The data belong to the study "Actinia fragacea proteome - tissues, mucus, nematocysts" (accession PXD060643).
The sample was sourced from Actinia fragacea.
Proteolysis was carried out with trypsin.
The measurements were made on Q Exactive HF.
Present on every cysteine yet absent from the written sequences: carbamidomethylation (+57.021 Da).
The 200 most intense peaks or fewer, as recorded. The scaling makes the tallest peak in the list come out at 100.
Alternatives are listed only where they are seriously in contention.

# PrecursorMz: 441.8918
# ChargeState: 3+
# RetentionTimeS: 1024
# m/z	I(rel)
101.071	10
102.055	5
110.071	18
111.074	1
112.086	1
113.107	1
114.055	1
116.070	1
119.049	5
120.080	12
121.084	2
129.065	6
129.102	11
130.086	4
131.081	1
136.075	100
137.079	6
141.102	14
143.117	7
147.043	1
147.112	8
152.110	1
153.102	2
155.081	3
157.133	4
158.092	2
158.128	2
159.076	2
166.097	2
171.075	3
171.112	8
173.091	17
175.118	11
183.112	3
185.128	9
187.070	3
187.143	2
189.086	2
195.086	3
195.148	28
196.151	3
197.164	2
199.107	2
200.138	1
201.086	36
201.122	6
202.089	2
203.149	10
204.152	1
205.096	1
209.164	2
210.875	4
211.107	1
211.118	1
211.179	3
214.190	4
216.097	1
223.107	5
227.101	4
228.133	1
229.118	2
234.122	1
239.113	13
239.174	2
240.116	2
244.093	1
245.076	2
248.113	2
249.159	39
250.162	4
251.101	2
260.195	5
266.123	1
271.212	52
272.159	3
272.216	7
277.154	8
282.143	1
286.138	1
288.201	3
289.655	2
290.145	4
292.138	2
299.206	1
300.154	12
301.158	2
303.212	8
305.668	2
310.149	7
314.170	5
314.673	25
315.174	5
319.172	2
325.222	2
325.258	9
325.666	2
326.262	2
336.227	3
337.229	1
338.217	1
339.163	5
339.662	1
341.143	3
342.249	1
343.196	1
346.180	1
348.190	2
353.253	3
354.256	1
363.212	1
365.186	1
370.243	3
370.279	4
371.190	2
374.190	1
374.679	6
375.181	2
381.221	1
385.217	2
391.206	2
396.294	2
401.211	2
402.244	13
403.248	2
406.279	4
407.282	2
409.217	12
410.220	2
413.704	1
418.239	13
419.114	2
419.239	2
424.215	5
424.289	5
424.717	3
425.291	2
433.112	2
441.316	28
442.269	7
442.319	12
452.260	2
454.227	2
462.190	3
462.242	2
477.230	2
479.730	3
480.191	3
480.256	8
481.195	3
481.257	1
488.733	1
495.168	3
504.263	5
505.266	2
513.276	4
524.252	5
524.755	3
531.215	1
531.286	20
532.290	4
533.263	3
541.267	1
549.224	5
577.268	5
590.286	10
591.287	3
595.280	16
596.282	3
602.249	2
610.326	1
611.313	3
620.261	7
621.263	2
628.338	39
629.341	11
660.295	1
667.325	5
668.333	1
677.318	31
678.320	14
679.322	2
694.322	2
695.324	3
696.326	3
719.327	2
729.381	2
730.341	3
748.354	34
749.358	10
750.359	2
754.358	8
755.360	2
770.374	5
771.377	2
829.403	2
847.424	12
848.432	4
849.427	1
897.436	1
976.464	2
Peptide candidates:
1. YLAEVASGDDRK: high
Mods: none
Formula: C56H90N16O21
Bond coverage: 10 of 11
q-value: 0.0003
Protein: 14-3-3-like protein 2 (LOC116286467, A0A6P8H7Y1)
Identified fragments:
136.08,Y immonium
249.16,a2
748.35,y7
677.32,y6
678.32,y6 13C
418.24,y3
300.15,int AEV
847.42,y8
129.10,y1-H2O
590.29,y5
749.36,y7 13C
303.21,y2
147.11,y1
277.15,b2
137.08,Y immonium 13C
374.68,y7²⁺
339.16,y6²⁺
102.06,E immonium
314.17,int LAE
524.25,y10²⁺
424.22,y8²⁺
848.43,y8 13C
130.09,y1-NH3
250.16,a2 13C
533.26,y4
479.73,y9-H2O²⁺
524.76,y10²⁺ 13C
730.34,y7-H2O
591.29,y5 13C
424.72,y8²⁺ 13C
371.19,int AEVA
419.24,y3 13C
976.46,y9
375.18,y7²⁺ 13C
348.19,b3
750.36,y7 13C2
679.32,y6 13C2
477.23,b4
301.16,int AEV 13C
401.21,y3-NH3
282.14,int AEV-H2O
660.30,y6-NH3
339.66,y6²⁺ 13C
152.11,y2²⁺
112.09,R-NH3 immonium
488.73,y9²⁺
216.10,int ASG